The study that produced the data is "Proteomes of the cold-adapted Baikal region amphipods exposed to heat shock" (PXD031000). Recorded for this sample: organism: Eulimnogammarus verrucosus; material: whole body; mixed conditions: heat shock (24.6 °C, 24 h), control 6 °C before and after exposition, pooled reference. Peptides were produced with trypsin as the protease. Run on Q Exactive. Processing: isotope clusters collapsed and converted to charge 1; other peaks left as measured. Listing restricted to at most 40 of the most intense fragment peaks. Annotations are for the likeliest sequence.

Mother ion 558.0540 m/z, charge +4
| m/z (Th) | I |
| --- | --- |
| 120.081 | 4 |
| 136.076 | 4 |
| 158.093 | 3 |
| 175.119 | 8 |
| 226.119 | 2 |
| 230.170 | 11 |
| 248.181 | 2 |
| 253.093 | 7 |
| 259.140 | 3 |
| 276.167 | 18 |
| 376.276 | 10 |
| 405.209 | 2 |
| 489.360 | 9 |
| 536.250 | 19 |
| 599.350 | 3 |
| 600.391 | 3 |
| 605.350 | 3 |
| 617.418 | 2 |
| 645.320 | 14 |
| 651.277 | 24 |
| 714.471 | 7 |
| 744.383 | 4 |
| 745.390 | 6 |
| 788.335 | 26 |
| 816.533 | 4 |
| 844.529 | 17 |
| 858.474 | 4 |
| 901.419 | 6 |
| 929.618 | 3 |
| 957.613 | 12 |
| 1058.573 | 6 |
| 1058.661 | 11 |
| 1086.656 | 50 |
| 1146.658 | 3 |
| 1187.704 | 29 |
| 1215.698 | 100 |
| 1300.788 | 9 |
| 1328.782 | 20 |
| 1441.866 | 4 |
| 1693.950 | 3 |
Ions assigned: y1 = 175.119 | y2 = 276.167 | y3 = 405.209 | y4 = 536.250 | y5 = 651.277 | y6 = 788.335 | y7 = 901.419 | b3 = 844.529 | b4 = 957.613 | b5 = 1086.656 | b6 = 1215.698 | b7 = 1328.782 | b8 = 1441.866 | b10 = 1693.950 | y1-17 = 158.093 | y2-17 = 259.140 | b6-18(2+) = 599.350 | a3 = 816.533 | a4 = 929.618 | a5 = 1058.661 | a6 = 1187.704 | a7 = 1300.788 | internal HD = 253.093 | whole tag = 230.170
Possible identities:
1) [TMT6plex]-K[TMT6plex]QELEEILHDMETR: 99%
PTMs: a TMT 6/10/11-plex tag on the N-terminus and a TMT 6/10/11-plex tag on K1
Theoretical neutral mass: 2228.1877 Da
Mass error: -0.3 ppm
Share of listed intensity explained: 82%
Bonds covered: 11 of 13
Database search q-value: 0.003
Observed mass: 2228.187 Da
Order taken from the database: K1-E3